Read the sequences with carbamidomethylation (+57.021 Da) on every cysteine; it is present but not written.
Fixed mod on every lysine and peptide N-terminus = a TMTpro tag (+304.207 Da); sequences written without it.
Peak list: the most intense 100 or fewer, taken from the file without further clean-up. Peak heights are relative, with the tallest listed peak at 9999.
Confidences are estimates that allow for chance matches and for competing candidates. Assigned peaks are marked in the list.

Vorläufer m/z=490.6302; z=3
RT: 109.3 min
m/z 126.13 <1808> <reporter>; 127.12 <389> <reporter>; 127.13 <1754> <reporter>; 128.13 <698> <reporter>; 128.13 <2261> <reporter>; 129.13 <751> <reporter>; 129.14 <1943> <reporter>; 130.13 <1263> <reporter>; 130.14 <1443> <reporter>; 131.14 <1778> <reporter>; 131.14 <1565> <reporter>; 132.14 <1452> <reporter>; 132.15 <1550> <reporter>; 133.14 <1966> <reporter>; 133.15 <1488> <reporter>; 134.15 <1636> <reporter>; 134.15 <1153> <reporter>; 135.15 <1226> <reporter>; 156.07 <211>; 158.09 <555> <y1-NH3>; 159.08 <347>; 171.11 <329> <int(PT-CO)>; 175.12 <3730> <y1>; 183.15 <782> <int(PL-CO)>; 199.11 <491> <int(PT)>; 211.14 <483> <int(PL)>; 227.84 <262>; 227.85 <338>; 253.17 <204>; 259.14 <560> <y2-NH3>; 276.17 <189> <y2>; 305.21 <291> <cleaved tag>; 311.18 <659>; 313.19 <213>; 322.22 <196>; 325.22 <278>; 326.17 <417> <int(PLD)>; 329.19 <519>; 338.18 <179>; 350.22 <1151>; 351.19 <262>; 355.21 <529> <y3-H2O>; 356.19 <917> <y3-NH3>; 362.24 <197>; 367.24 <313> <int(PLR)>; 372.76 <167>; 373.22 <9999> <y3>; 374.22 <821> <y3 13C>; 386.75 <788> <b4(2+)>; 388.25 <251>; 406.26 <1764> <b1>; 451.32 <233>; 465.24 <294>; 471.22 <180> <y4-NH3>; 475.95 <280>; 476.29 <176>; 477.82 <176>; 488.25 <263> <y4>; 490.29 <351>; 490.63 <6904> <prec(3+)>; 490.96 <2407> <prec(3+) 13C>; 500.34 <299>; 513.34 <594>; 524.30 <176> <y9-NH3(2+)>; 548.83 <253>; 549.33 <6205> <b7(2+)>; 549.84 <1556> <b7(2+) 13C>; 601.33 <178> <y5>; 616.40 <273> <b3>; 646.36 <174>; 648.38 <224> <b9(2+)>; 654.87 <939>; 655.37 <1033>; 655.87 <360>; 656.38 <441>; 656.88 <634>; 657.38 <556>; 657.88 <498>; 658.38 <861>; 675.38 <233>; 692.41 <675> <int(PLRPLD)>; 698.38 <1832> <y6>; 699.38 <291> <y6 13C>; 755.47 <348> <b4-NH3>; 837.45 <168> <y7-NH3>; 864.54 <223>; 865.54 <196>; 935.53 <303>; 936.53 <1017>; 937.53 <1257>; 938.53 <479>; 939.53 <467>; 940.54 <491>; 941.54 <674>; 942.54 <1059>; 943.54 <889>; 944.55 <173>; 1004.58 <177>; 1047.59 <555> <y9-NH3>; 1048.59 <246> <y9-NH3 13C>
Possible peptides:
* TPLRPLDPTR, confident, 99%
Monoisotopic mass: 1468.8687 Da | Precursor mass error: +0.1 ppm | Explained intensity: 77% | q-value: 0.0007 | From protein: Eukaryotic translation initiation factor 4 gamma 1 (EIF4G1, Q04637) | Residues: 647-656 | Protein's organism: Homo sapiens | Neutral mass: 1468.869 Da

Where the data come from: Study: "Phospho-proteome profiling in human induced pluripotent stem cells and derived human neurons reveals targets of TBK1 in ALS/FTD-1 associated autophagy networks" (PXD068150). Source organism: Homo sapiens. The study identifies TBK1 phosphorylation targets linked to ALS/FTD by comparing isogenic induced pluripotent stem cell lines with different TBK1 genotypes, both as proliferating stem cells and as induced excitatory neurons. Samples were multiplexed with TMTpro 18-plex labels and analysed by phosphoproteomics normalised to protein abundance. Conditions of this sample: method: TMTpro 18-plex, Orbitrap HCD MS2. The protein sample was treated with trypsin for digestion. Fragmentation used: HCD.